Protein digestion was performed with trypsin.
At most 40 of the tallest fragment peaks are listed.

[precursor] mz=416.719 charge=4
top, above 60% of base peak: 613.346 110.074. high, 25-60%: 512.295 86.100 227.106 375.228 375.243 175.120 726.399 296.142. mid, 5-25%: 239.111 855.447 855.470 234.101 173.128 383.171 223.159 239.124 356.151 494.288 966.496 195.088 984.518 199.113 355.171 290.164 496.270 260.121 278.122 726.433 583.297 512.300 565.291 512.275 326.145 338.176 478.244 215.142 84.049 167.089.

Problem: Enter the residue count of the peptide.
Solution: It has 15 residues.

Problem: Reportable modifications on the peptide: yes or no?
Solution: No modification to report.

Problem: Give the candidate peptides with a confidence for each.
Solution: SGTHLSPEEITHSIR, high

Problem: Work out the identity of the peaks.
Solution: 613.346: y5, 110.074: imm H, 512.295: y4, 86.100: imm L/I, 375.243: y3, 175.120: y1, 855.470: y7, 383.171: b4, 494.288: y4-H2O, 966.496: y8-H2O, 984.518: y8, 726.433: y6, 583.297: b6, 478.244: b5-H2O

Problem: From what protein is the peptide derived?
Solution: Ferric uptake regulation protein (fur, O25671, Helicobacter pylori), residues 39 to 53.

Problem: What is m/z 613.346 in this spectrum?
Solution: m/z 613.346 is labelled y5, which refers to the last 5 residues (THSIR), charge 1+.

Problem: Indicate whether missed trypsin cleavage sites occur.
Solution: There are none.